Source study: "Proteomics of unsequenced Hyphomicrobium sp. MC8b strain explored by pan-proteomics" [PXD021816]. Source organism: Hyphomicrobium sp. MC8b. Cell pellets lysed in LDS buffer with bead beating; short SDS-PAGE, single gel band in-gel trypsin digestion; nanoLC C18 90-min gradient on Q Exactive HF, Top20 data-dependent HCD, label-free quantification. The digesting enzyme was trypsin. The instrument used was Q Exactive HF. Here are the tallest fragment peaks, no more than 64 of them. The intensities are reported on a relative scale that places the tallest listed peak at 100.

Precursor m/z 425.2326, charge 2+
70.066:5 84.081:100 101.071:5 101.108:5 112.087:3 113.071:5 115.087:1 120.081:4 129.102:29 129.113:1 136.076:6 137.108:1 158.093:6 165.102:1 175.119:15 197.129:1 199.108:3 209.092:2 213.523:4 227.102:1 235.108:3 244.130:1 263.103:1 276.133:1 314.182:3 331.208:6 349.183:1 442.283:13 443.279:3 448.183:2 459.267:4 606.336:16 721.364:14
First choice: KDFQGVR (prob. 99%)
Modifications: none; Calculated monoisotopic mass: 848.4505 Da; Intensity explained: 70%; Bond coverage: 5 of 6; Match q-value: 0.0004; Neutral mass: 848.451 Da
Ion assignments: y1 (175.119) | y3 (331.208) | y4 (459.267) | y5 (606.336) | y6 (721.364) | b2 (244.130) | y1-NH3 (158.093) | y3-NH3 (314.182) | b2-NH3 (227.102) | a1 (101.108) | DFQG internal (448.183) | Imm-K-NH3 (84.081) | Imm-Q (101.071) | Imm-R-NH3 (112.087) | Imm-F (120.081) | Imm-R (129.113)